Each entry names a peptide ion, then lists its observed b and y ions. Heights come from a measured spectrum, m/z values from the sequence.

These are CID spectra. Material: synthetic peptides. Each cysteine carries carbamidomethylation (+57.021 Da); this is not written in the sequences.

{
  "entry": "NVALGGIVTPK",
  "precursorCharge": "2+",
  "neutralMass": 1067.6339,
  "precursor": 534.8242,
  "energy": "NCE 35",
  "peaks": [[214.119,32,"b2"],[244.166,22,"y2"],[285.156,48,"b3"],[345.213,76,"y3"],[398.240,41,"b4"],[428.269,6,"y9(2+)"],[444.282,11,"y4"],[455.261,12,"b5"],[477.803,10,"y10(2+)"],[512.283,10,"b6"],[557.366,6,"y5"],[614.387,25,"y6"],[625.367,12,"b7"],[671.409,100,"y7"],[724.435,76,"b8"],[784.493,40,"y8"],[825.483,28,"b9"],[855.530,85,"y9"],[922.536,1,"b10"]]
}

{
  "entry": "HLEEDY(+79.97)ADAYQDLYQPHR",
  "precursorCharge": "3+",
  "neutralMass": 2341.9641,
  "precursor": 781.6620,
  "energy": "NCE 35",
  "peaks": [[251.150,10,"b2"],[312.178,9,"y2"],[350.680,5,"y5(2+)"],[380.193,4,"b3"],[407.222,31,"y6(2+)"],[409.231,100,"y3"],[434.150,7,"b6(2+)"],[464.735,4,"y7(2+)"],[469.668,6,"b7(2+)"],[509.235,4,"b4"],[527.182,7,"b8(2+)"],[528.765,11,"y8(2+)"],[537.289,42,"y4"],[562.700,5,"b9(2+)"],[610.296,22,"y9(2+)"],[624.262,16,"b5"],[644.232,14,"b10(2+)"],[645.815,51,"y10(2+)"],[700.353,87,"y5"],[703.328,11,"y11(2+)"],[708.261,12,"b11(2+)"],[765.775,66,"b12(2+)"],[813.437,33,"y6"],[822.317,33,"b13(2+)"],[860.362,14,"y13(2+)"],[867.292,15,"b6"],[903.848,19,"b14(2+)"],[917.875,12,"y14(2+)"],[928.464,51,"y7"],[938.329,21,"b7"],[967.878,16,"b15(2+)"],[982.397,10,"y15(2+)"],[1016.404,10,"b16(2+)"],[1046.918,29,"y16(2+)"],[1053.356,40,"b8"],[1056.522,29,"y8"],[1084.933,28,"b17(2+)"],[1103.460,19,"y17(2+)"],[1124.393,81,"b9"],[1219.585,4,"y9"],[1287.457,39,"b10"],[1290.623,3,"y10"],[1405.650,1,"y11"],[1415.515,11,"b11"],[1530.542,19,"b12"],[1643.626,4,"b13"],[1934.748,2,"b15"]]
}

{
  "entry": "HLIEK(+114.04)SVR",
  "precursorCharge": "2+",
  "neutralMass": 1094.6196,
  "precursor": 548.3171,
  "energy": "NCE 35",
  "peaks": [[175.119,3,"y1"],[251.150,48,"b2"],[274.187,1,"y2"],[361.219,5,"y3"],[364.234,8,"b3"],[423.246,4,"y6(2+)"],[479.788,7,"y7(2+)"],[493.277,9,"b4"],[603.357,13,"y4"],[732.400,31,"y5"],[735.415,4,"b5"],[822.447,1,"b6"],[845.484,100,"y6"],[921.515,4,"b7"],[958.568,21,"y7"]]
}

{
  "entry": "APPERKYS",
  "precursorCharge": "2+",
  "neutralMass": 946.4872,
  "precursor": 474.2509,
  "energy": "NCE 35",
  "peaks": [[169.097,14,"b2"],[269.113,5,"y2"],[340.198,2,"b6(2+)"],[341.680,1,"y5(2+)"],[390.206,30,"y6(2+)"],[395.193,5,"b4"],[397.208,1,"y3"],[421.730,58,"b7(2+)"],[438.732,100,"y7(2+)"],[551.294,1,"b5"],[553.309,8,"y4"],[679.389,11,"b6"],[682.352,4,"y5"],[779.405,88,"y6"],[842.452,6,"b7"],[876.457,1,"y7"]]
}

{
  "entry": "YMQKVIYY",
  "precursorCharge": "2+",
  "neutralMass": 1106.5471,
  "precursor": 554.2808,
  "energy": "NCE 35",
  "peaks": [[182.081,16,"y1"],[295.111,38,"b2"],[343.200,1,"y5(2+)"],[345.145,62,"y2"],[407.229,100,"y6(2+)"],[423.170,26,"b3"],[458.229,9,"y3"],[463.744,13,"b7(2+)"],[472.749,6,"y7(2+)"],[650.333,9,"b5"],[685.392,13,"y5"],[763.417,70,"b6"],[813.451,72,"y6"],[926.480,56,"b7"],[944.491,2,"y7"]]
}

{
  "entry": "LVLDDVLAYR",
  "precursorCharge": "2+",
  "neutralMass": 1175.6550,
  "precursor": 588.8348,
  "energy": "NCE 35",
  "peaks": [[175.119,1,"y1"],[213.160,18,"b2"],[326.244,4,"b3"],[338.182,14,"y2"],[409.219,24,"y3"],[441.271,4,"b4"],[482.759,14,"y8(2+)"],[522.303,23,"y4"],[532.293,2,"y9(2+)"],[556.298,6,"b5"],[621.372,7,"y5"],[655.366,11,"b6"],[736.399,12,"y6"],[768.450,12,"b7"],[839.487,9,"b8"],[851.426,27,"y7"],[964.510,100,"y8"],[1002.551,4,"b9"],[1063.578,2,"y9"]]
}

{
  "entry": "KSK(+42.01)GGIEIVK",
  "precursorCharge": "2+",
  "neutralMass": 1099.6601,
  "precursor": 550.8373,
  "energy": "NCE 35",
  "peaks": [[216.134,3,"b2"],[246.181,16,"y2"],[359.265,18,"y3"],[371.708,2,"b7(2+)"],[386.240,3,"b3"],[428.250,6,"b8(2+)"],[443.261,5,"b4"],[477.785,3,"b9(2+)"],[486.790,15,"y9(2+)"],[488.308,7,"y4"],[500.283,2,"b5"],[601.392,2,"y5"],[613.367,7,"b6"],[658.413,6,"y6"],[715.435,39,"y7"],[742.409,46,"b7"],[855.493,62,"b8"],[885.540,22,"y8"],[954.562,76,"b9"],[972.572,100,"y9"]]
}

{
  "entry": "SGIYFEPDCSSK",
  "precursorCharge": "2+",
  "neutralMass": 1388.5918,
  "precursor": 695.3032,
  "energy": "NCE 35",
  "peaks": [[234.145,2,"y2"],[258.145,18,"b3"],[321.177,3,"y3"],[421.208,19,"b4"],[481.208,36,"y4"],[485.203,1,"y8(2+)"],[566.734,40,"y9(2+)"],[568.277,36,"b5"],[596.234,5,"y5"],[623.276,12,"y10(2+)"],[651.787,6,"y11(2+)"],[794.372,2,"b7"],[822.330,98,"y7"],[909.399,2,"b8"],[969.398,100,"y8"],[1069.430,5,"b9"],[1132.462,56,"y9"],[1156.462,3,"b10"],[1243.494,3,"b11"]]
}

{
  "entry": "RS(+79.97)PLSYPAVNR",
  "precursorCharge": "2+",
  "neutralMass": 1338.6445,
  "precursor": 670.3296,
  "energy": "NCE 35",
  "peaks": [[324.107,6,"b2"],[534.244,2,"b4"],[556.320,4,"y5"],[621.276,100,"b5"],[719.383,3,"y6"],[806.416,2,"y7"],[1016.552,12,"y9"],[1165.540,1,"b10"]]
}

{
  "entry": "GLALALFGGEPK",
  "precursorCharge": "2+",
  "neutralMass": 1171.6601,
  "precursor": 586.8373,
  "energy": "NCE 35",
  "peaks": [[171.113,2,"b2"],[242.150,12,"b3"],[244.166,51,"y2"],[355.234,25,"b4"],[373.208,16,"y3"],[374.205,3,"y7(2+)"],[426.271,23,"b5"],[430.230,15,"y4"],[466.266,2,"y9(2+)"],[487.251,41,"y5"],[501.785,10,"y10(2+)"],[539.355,39,"b6"],[634.320,50,"y6"],[686.424,35,"b7"],[743.445,13,"b8"],[747.404,37,"y7"],[800.466,25,"b9"],[818.441,38,"y8"],[929.509,100,"b10"],[931.525,13,"y9"],[1002.562,7,"y10"],[1026.562,1,"b11"]]
}

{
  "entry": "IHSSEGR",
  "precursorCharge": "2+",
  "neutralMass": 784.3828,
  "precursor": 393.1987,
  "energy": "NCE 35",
  "peaks": [[232.140,11,"y2"],[251.150,58,"b2"],[336.657,55,"y6(2+)"],[338.182,6,"b3"],[361.183,4,"y3"],[448.215,9,"y4"],[535.247,100,"y5"],[554.257,6,"b5"],[672.306,2,"y6"]]
}

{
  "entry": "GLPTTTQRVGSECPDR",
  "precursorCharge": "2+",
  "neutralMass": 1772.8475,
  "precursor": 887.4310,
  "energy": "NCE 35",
  "peaks": [[290.146,2,"y2"],[369.213,3,"b4"],[387.199,10,"y3"],[428.238,10,"b8(2+)"],[460.201,5,"y8(2+)"],[470.261,5,"b5"],[477.772,3,"b9(2+)"],[538.251,5,"y9(2+)"],[547.229,52,"y4"],[571.309,2,"b6"],[602.280,5,"y10(2+)"],[652.804,6,"y11(2+)"],[676.272,5,"y5"],[694.335,5,"b13(2+)"],[699.367,5,"b7"],[703.328,13,"y12(2+)"],[753.852,3,"y13(2+)"],[763.304,13,"y6"],[800.375,2,"b15(2+)"],[802.378,50,"y14(2+)"],[820.325,35,"y7"],[855.468,37,"b8"],[858.920,3,"y15(2+)"],[919.394,26,"y8"],[954.537,11,"b9"],[1011.558,3,"b10"],[1098.590,6,"b11"],[1227.633,73,"b12"],[1387.663,16,"b13"],[1599.743,100,"b15"]]
}

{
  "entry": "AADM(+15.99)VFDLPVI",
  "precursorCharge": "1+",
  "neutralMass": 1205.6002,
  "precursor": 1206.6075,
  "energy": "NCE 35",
  "peaks": [[504.212,1,"b5"],[651.281,4,"b6"],[703.403,2,"y6"],[766.308,8,"b7"],[879.392,100,"b8"],[976.444,2,"b9"],[1075.513,26,"b10"]]
}